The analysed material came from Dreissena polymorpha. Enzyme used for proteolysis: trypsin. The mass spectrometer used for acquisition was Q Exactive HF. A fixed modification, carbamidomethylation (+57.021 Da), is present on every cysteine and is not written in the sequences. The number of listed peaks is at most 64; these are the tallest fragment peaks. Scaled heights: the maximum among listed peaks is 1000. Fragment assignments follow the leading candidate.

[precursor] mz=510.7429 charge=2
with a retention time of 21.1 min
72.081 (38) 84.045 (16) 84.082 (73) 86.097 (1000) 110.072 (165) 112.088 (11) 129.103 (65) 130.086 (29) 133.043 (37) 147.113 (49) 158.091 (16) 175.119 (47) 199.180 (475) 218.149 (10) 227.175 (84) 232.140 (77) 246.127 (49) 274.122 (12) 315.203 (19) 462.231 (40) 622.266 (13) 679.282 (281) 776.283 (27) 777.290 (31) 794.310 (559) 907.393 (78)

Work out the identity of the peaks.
[(84.045, "imm(E-18)"), (86.097, "imm(L/I)"), (112.088, "imm(R-17)"), (133.043, "imm(C(cam))"), (158.091, "y1-17"), (175.119, "y1"), (199.180, "a2"), (227.175, "b2"), (232.140, "y2"), (462.231, "y4"), (622.266, "y5"), (679.282, "y6"), (777.290, "y7-17"), (794.310, "y7"), (907.393, "y8")]

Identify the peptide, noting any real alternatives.
  IIDGCTEGR, probability 99%

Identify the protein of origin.
Uncharacterized protein (DPMN_186528, A0A9D4DNF8), residues 821 to 829.

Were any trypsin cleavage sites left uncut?
Zero missed sites.

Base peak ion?
That peak, m/z 86.097, is imm(L/I): the immonium ion of leucine or isoleucine.